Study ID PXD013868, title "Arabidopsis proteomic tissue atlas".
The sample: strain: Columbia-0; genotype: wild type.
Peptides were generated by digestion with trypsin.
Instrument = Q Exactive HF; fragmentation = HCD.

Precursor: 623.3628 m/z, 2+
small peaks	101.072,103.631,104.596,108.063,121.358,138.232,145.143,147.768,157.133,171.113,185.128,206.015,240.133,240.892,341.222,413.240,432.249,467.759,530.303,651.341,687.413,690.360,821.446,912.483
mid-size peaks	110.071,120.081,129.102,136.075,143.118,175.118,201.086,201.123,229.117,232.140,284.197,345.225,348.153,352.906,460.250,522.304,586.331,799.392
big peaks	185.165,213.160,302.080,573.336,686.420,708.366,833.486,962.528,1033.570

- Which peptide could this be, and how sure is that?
  - VLAEFIIDLGR	99%

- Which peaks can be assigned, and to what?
  * 120.081 = immonium F
* 143.118 = internal LG-CO
* 157.133 = internal LA-CO
* 171.113 = internal LG
* 175.118 = y1
* 185.128 = internal LA
* 185.165 = a2
* 201.086 = internal AE
* 201.123 = internal ID-CO
* 213.160 = b2
* 229.117 = internal ID
* 232.140 = y2
* 284.197 = b3
* 345.225 = y3
* 348.153 = internal AEF
* 413.240 = b4
* 460.250 = y4
* 573.336 = y5
* 686.420 = y6
* 833.486 = y7
* 962.528 = y8
* 1033.570 = y9

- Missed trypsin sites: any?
  Count: 0.

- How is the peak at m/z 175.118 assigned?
  m/z 175.118 is assigned as y1, that is, the last residue (R), charge 1+.

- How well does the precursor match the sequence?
  Computed m/z 623.3637, giving -1.5 ppm error.

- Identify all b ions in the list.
  b2, b3 and b4.